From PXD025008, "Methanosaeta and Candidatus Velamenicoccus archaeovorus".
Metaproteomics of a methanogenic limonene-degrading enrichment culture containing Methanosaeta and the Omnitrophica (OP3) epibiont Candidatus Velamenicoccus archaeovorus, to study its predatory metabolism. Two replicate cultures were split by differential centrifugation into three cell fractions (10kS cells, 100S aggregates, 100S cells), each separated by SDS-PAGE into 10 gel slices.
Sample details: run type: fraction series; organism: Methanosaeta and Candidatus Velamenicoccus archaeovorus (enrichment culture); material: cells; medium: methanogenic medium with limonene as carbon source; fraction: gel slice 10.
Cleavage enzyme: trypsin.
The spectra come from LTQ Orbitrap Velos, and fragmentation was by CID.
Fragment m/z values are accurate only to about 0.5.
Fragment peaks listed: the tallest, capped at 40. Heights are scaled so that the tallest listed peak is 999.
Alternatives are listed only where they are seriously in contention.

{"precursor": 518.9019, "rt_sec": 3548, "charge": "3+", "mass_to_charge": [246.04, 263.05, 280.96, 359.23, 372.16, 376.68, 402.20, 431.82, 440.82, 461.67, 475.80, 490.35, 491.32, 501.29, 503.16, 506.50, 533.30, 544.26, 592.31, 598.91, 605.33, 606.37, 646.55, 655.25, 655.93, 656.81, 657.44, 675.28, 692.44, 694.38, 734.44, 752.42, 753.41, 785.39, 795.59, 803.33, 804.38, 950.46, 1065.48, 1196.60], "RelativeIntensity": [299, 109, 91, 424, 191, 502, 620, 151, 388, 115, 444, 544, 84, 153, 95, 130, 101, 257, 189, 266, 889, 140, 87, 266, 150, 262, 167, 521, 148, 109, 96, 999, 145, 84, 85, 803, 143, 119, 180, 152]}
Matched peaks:
mz,ion
359.23,y3 +LAR
490.35,y4 +M
605.33,y5 +D
752.42,y6 +F
376.68,y6(2+)
440.82,y7(2+) +Q
506.50,y8(2+) +M
592.31,y10(2+) +N(deam)G
656.81,y11(2+) +E
372.16,b3 +LEE
544.26,b5 +N(deam)G
675.28,b6 +M
803.33,b7 +Q
402.20,b7(2+)
950.46,b8 +F
475.80,b8(2+)
1065.48,b9 +D
533.30,b9(2+)
1196.60,b10 +M
598.91,b10(2+)
655.25,b11(2+) +L
431.82,y7-H2O(2+)
646.55,b11-H2O(2+)
246.04,y2 or y4(2+)
491.32,y4 isotope
606.37,y5 isotope
753.41,y6 isotope
804.38,b7 isotope
Suggested sequence: LEEN(deam)GMQFDMLAR, high
PTMs: deamidation on N4
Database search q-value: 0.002
Precursor neutral mass: 1553.684 Da